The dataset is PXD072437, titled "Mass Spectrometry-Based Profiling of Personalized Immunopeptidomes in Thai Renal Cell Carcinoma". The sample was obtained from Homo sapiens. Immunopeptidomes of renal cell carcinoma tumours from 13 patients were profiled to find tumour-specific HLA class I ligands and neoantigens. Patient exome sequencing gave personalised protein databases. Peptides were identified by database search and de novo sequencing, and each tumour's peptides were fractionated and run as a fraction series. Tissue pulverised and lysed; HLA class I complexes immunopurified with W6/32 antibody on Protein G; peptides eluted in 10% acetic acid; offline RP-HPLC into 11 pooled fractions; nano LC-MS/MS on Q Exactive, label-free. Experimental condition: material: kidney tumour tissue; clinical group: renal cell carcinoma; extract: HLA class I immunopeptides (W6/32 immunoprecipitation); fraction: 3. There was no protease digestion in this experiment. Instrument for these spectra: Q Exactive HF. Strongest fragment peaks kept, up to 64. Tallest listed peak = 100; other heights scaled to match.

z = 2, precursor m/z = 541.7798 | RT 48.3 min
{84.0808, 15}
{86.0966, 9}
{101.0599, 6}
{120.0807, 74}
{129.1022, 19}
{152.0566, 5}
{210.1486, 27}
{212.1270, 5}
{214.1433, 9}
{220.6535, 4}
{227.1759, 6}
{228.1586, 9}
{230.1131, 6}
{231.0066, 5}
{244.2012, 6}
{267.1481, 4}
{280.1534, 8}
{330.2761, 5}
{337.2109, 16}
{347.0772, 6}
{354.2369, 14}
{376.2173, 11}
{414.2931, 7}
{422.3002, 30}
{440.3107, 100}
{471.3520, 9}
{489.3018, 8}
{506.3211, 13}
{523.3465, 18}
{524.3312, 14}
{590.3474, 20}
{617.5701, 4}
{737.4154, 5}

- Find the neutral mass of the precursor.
  It comes to 1081.545 Da, via (m/z − 1.00728) × 2.

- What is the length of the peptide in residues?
  Length: 9 residues.

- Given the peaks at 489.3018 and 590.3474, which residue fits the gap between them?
  The two peaks differ by 101.0456; this matches threonine (T), residue mass 101.0477.

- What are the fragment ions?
  376.2173 -> y3 +TQK, 489.3018 -> y4 +I, 590.3474 -> y5 +T, 737.4154 -> y6 +F, 129.1022 -> y1-H2O, 84.0808 -> imm(K-NH3), 86.0966 -> imm(L/I), 120.0807 -> imm(F)

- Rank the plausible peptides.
  (-17.03)-QSFFTITQK, 99%

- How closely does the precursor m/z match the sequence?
  Against the calculated m/z of 541.7795, the error is +0.6 ppm.